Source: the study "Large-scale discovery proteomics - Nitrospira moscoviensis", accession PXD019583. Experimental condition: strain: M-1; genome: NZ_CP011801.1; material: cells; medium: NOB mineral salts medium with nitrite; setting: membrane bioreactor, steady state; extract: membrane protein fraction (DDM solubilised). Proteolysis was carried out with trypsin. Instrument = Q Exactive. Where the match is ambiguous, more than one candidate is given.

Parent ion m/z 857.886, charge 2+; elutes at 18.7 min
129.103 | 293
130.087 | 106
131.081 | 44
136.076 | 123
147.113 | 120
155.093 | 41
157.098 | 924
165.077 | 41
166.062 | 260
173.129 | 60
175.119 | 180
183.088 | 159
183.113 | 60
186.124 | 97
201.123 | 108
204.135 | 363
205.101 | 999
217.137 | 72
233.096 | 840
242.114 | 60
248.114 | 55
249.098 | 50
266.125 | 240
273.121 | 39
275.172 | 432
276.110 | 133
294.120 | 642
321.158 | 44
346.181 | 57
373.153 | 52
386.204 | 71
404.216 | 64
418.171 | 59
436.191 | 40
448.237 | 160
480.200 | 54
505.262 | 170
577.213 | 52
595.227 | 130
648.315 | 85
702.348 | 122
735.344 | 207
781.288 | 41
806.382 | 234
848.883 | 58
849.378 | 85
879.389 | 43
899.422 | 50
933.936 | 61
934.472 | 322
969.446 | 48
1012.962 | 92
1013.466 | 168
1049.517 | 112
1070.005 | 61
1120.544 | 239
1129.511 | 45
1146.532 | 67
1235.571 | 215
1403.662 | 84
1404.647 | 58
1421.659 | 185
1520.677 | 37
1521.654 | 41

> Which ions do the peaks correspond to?
| m/z | ion |
|---|---|
| 175.12 | y_1 |
| 448.24 | y_4 |
| 648.32 | y_6 |
| 735.34 | y_7 |
| 806.38 | y_8 |
| 934.47 | y_9 |
| 1120.54 | y_11 |
| 1235.57 | y_12 |
| 1421.66 | y_13 |
| 166.06 | b_1 |
| 294.12 | b_2 |
| 480.20 | b_3 |
| 595.23 | b_4 |
| 781.29 | b_6 |
| 276.11 | b_2-H2O |
| 577.21 | b_4-H2O |
| 266.13 | a_2 |
| 848.88 | prec-H2O^2 |
| 849.38 | prec-NH3^2 |
| 373.15 | internal WDA |
| 386.20 | internal ADKA |

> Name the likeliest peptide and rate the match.
[Formyl]-HQWDADKASAEMAAR
Conf.: strong, 90%

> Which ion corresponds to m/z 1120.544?
m/z 1120.544, ion y_11, the last 11 residues (ADKASAEMAAR), charge 1+.

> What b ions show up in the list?
b1, b2, b3, b4 and b6.